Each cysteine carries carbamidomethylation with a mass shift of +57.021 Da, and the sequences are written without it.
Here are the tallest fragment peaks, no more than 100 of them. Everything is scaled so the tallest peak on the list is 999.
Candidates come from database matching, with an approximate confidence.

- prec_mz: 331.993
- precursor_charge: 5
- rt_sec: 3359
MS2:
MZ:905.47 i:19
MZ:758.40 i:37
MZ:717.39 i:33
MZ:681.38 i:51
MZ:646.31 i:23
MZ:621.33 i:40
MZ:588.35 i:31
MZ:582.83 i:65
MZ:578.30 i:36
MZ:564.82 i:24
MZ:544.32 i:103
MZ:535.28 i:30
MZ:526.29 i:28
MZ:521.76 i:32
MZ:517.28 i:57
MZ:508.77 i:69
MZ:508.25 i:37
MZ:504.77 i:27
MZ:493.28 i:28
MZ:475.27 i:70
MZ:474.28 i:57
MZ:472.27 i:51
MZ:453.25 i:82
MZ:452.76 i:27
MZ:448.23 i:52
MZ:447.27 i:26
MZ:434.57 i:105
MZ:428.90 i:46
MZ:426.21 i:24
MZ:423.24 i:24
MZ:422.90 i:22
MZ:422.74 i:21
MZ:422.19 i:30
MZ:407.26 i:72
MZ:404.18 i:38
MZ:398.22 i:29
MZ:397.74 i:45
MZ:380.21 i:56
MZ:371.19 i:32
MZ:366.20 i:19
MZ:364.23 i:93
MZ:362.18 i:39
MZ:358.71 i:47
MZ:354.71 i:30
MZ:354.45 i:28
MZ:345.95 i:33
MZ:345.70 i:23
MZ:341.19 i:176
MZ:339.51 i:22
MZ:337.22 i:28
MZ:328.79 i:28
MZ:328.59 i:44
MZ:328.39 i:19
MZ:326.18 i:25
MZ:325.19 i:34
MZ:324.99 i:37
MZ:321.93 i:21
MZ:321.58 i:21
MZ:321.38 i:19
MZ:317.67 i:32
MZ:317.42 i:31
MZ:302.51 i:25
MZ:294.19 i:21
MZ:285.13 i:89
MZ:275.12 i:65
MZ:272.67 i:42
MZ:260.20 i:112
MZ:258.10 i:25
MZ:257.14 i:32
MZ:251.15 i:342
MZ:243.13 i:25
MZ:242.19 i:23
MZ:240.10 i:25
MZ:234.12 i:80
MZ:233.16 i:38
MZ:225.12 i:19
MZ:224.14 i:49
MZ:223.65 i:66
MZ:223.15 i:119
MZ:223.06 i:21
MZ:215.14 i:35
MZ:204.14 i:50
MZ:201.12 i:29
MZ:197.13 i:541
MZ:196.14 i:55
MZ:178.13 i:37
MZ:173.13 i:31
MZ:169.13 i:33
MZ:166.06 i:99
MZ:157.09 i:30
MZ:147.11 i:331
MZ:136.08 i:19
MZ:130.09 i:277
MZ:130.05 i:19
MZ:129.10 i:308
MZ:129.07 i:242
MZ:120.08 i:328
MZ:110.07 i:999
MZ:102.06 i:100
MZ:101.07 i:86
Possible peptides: {"QILHLEQLHHFLK": 0.99}
Elemental formula: C78H122N22O18
Backbone bonds with an ion: 9 of 12
From protein: Outer dynein arm-docking complex subunit 1 (ODAD1, Q96M63)
Location: 216-228
Neutral mass: 1654.929 Da
Order not shown by the fragments: Q1-I2, L5-Q7
Interpreted peaks:
m/z 147.11: y1 +K
m/z 260.20: y2 +L
m/z 407.26: y3 +F
m/z 204.14: y3²⁺
m/z 544.32: y4 +H
m/z 272.67: y4²⁺
m/z 681.38: y5 +H
m/z 341.19: y5²⁺
m/z 397.74: y6²⁺ +L
m/z 582.83: y9²⁺ +LEQ
m/z 434.57: y10³⁺ +H
m/z 472.27: y11³⁺ +L
m/z 129.10: y1-H2O
m/z 130.09: y1-NH3
m/z 242.19: y2-H2O
m/z 453.25: y7-NH3²⁺
m/z 517.28: y8-H2O²⁺
m/z 224.14: b2-H2O
m/z 225.12: b2-NH3
m/z 337.22: b3-H2O
m/z 474.28: b4-H2O
m/z 475.27: b4-NH3
m/z 588.35: b5-NH3
m/z 294.19: b5-H2O²⁺
m/z 717.39: b6-NH3
m/z 358.71: b6-H2O²⁺
m/z 422.74: b7-H2O²⁺
m/z 101.07: a1
m/z 328.39: precursor-H2O⁵⁺
m/z 328.59: precursor-NH3⁵⁺
m/z 215.14: int(LE-CO)
m/z 223.15: int(LH-CO)
m/z 243.13: int(LE)
m/z 251.15: int(LH)
m/z 257.14: int(HF-CO)
m/z 275.12: int(HH)
m/z 285.13: int(HF)
m/z 364.23: int(ILH)
m/z 371.19: int(LEQ)
m/z 398.22: int(HFL)
m/z 422.19: int(HHF)
m/z 493.28: int(LHLE)
m/z 508.25: int(HLEQ)
m/z 535.28: int(LHHF)
m/z 102.06: immonium E
m/z 110.07: immonium H
m/z 120.08: immonium F
m/z 328.79: precursor-NH3⁵⁺+i

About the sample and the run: The material is from Homo sapiens. The peptides result from digestion with trypsin. Which fragmentation method? HCD.